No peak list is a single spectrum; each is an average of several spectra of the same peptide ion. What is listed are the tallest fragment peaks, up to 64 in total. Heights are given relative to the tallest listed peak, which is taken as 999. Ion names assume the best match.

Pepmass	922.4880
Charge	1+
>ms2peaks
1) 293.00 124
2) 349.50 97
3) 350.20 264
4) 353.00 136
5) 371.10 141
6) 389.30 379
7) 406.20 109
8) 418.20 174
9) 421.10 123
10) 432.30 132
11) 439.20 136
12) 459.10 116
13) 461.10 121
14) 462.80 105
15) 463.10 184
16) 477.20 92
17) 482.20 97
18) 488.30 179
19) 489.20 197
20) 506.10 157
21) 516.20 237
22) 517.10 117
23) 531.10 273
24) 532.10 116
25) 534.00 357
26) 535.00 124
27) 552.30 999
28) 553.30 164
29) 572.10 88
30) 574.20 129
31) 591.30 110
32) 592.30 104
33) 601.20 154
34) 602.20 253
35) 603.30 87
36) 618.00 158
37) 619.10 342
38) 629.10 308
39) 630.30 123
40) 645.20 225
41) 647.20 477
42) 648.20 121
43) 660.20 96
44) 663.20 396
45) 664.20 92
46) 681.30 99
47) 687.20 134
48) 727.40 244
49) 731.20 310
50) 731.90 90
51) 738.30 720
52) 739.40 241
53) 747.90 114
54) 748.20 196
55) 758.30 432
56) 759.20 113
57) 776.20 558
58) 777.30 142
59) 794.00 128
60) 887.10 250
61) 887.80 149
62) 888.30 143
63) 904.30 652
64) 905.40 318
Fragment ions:
389.30 y3 +LEK
552.30 y4 +Y
681.30 y5 +E
738.30 y6 +G
534.00 b5
647.20 b6 +L
776.20 b7 +E
663.20 y5-H2O
353.00 b4-H2O
516.20 b5-H2O
629.10 b6-H2O
758.30 b7-H2O
619.10 a6
371.10 b4 or y3-H2O
904.30 prec-H2O
535.00 b5 iso1
553.30 y4 iso1
648.20 b6 iso1
664.20 y5-H2O iso1
739.40 y6 iso1
759.20 b7-H2O iso1
777.30 b7 iso1
Candidate peptides:
  ALGEYLEK (prob. 0.99)
PTMs: none; Bond coverage: 6 of 7; Protein match: Probable GTP-binding protein EngB (engB, P0A6P7); Protein positions: 98-105; Order not shown by the fragments: A1-L2

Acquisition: Taxonomy: Escherichia coli. Fragmentation technique: CID. Fragment m/z values are accurate only to about 0.5.